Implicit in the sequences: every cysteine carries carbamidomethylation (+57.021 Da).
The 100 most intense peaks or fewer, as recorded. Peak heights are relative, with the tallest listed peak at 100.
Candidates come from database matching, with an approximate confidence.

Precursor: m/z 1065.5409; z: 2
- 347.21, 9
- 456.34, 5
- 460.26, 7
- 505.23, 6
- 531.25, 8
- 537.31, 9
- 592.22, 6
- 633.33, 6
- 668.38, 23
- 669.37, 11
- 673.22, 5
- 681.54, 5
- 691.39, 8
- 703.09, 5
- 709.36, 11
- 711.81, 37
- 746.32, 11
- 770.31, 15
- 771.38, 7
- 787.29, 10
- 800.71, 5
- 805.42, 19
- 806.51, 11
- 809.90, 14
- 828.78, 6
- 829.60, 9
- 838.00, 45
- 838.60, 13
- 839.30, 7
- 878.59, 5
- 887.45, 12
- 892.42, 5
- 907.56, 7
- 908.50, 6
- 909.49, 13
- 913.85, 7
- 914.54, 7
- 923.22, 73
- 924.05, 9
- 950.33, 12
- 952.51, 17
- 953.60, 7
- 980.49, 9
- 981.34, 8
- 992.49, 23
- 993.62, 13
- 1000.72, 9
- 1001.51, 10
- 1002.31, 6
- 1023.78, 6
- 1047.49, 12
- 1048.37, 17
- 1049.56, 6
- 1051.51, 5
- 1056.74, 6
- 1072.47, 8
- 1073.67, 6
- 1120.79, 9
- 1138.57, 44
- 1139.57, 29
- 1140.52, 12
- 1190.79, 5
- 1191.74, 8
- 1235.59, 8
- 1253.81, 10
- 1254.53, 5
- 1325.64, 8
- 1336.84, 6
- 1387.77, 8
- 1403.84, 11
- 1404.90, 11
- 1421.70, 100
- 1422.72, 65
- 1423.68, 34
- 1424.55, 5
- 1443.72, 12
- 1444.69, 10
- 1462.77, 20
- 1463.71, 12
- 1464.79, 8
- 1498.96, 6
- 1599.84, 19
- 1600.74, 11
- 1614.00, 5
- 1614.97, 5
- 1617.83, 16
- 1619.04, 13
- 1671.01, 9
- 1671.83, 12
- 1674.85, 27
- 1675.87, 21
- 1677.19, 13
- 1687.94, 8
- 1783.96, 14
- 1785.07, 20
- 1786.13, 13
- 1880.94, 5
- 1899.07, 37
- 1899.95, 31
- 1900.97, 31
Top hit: GIDAVGPVPADSVFHHALN[Deamidated]GR
Confidence: 99%
PTMs: deamidation on N19 | Calculated monoisotopic mass: 2129.0654 Da | Backbone bonds with an ion: 16 of 20 | Protein: 4-hydroxythreonine-4-phosphate dehydrogenase (HNR31_002815, A0A7V9Z8J0) | Taxon: Thermaerobacillus caldiproteolyticus
Labelled peaks: y3 at 347.21; b5 at 456.34; y4 at 460.26; y5 at 531.25; b7-18 at 592.22; y6 at 668.38; y6 13C at 669.37; a8 at 681.54; b8-18 at 691.39; b8 at 709.36; y13^2 at 711.81; y7 at 805.42; b9 at 806.51; y15^2 at 809.90; y16^2 at 838.00; y17-18^2 at 878.59; y17^2 at 887.45; y18^2 at 923.22; y8 at 952.51; y8 13C at 953.60; y19^2 at 980.49; b11 at 992.49; b11 13C at 993.62; y9 at 1051.51; prec-18^2 at 1056.74; y10 at 1138.57; y10 13C at 1139.57; y11-18 at 1235.59; b14 at 1325.64; y13 at 1421.70; y13 13C at 1422.72; b15 at 1462.77; b15 13C at 1463.71; b16 at 1599.84; b16 13C at 1600.74; y15 at 1617.83; y16 at 1674.85; y16 13C at 1675.87; b18 at 1783.96; b19-18 at 1880.94; b19 at 1899.07; b19 13C at 1899.95

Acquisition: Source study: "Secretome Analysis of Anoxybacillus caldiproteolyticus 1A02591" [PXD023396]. Material from Thermaerobacillus caldiproteolyticus was analysed. Recorded for this sample: strain: 1A02591; material: culture supernatant (secretome); medium: casein medium (0.3% casein, 0.2% yeast extract, artificial seawater, pH 7.5); time: 12 h growth at 55°C; extract: TCA/acetone precipitated proteins, trypsin digest; genome: JAEILW000000000. The protease used was trypsin. Mass spectrometer: LTQ Orbitrap Elite. Fragmentation method: CID. Low-resolution MS/MS; allow 0.5 m/z on fragment masses.